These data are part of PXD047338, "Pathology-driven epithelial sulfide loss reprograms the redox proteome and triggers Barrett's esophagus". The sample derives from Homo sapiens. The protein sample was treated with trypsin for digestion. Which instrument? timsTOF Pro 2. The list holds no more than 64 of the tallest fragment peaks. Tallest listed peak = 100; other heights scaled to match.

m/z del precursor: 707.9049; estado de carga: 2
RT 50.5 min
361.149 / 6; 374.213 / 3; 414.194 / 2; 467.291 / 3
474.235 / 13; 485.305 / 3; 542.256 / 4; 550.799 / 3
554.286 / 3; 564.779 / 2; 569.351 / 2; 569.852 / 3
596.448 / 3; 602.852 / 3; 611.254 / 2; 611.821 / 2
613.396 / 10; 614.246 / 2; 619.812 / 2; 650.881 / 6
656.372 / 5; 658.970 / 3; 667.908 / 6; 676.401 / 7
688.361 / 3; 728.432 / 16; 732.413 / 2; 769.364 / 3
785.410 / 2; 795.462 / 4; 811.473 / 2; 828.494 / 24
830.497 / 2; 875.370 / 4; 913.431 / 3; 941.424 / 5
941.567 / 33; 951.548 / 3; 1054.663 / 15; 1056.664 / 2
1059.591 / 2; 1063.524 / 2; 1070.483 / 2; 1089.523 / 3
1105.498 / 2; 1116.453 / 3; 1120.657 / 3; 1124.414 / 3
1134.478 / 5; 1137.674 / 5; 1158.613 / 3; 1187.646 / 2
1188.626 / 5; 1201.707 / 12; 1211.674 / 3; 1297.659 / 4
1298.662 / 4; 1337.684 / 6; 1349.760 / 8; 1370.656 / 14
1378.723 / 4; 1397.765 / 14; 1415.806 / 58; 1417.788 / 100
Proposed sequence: NVM(ox)ILTNPVAAKK - 0.99
Modifications: oxidation on M3
Calculated monoisotopic mass: 1413.8014 Da
Cleavages seen: 7 of 12
Protein's organism: Homo sapiens
Observed mass: 1413.795 Da
Fragment assignments: b3+ (361.149); internal PVAAK (467.291); b4+ (474.235); y6+ (613.396); y12++ (650.881); b6+ (688.361); y8-NH3+ (811.473); y8+ (828.494); y9+ (941.567); y10+ (1054.663); y11+ (1201.707)